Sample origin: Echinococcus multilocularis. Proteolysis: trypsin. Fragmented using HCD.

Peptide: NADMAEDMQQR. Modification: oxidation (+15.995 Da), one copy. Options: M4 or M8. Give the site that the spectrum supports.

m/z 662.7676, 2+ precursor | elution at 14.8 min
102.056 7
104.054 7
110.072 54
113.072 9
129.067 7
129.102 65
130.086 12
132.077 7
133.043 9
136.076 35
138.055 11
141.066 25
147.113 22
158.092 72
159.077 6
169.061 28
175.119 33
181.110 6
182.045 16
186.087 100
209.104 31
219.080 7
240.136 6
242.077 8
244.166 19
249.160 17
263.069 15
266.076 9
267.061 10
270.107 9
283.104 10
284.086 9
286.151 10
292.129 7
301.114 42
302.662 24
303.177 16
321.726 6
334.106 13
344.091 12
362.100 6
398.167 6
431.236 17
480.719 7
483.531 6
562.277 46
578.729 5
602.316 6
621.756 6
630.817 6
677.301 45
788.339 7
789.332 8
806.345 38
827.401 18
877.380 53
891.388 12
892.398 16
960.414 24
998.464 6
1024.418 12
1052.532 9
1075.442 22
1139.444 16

So it is M4: NADM(+15.99)AEDMQQR. ion(s): y(4) at 562.277, y(5) at 677.301 and y(7) at 877.380 | fits: M4 | does not fit: M8.

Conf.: firm, 99%
Labelled peaks:
102.06 → imm(E)
104.05 → imm(M)
158.09 → a(2)
169.06 → b(2)-NH3
175.12 → y(1)
186.09 → b(2)
219.08 → int. M(+15.99)A
263.07 → int. DM(+15.99)
283.10 → b(3)-H2O
284.09 → b(3)-NH3
286.15 → y(2)-NH3
301.11 → b(3)
303.18 → y(2)
334.11 → int. ADM(+15.99)
431.24 → y(3)
562.28 → y(4)
677.30 → y(5)
788.34 → y(6)-H2O
806.35 → y(6)
877.38 → y(7)
960.41 → y(8)-CH4SO
1024.42 → y(8)
1075.44 → y(9)-CH4SO
1139.44 → y(9)